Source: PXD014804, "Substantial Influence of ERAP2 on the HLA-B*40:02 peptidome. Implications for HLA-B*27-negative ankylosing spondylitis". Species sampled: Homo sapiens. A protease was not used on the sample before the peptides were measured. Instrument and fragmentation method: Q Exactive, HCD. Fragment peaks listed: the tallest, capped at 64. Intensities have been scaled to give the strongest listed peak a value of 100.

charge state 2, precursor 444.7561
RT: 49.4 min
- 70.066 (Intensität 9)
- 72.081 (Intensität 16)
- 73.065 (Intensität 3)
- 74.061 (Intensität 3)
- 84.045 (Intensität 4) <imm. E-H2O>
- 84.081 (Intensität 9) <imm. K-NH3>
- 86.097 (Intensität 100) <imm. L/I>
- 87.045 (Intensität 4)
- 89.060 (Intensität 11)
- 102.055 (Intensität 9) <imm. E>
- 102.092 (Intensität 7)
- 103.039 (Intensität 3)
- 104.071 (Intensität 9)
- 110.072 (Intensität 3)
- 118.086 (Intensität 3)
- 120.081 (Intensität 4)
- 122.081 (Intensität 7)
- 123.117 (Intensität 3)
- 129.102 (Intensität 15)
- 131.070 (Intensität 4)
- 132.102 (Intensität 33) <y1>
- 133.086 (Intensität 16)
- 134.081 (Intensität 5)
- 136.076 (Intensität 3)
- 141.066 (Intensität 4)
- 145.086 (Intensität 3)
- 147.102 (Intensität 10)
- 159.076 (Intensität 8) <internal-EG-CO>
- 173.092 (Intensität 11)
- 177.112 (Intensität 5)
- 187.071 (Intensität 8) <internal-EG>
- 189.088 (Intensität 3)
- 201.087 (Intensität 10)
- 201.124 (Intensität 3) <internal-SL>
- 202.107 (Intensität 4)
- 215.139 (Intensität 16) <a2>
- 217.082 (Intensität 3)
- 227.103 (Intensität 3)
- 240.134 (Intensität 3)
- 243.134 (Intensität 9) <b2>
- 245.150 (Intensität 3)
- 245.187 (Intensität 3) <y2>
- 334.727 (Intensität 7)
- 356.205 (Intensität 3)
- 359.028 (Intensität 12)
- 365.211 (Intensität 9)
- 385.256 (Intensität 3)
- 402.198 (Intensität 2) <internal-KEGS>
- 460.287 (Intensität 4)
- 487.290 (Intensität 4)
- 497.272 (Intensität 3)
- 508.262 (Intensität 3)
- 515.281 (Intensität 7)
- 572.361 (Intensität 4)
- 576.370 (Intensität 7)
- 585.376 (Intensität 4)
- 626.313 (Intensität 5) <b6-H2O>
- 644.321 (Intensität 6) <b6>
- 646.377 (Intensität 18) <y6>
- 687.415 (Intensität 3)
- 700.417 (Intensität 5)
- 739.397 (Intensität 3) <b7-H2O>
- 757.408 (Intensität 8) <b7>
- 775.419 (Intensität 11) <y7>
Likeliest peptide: LEKEGSLL 98%
Modified residues: none
Precursor error: +1.4 ppm
Share of listed intensity explained: 49%
Bonds covered: 4 of 7
Residues the ladder does not order: K3-S6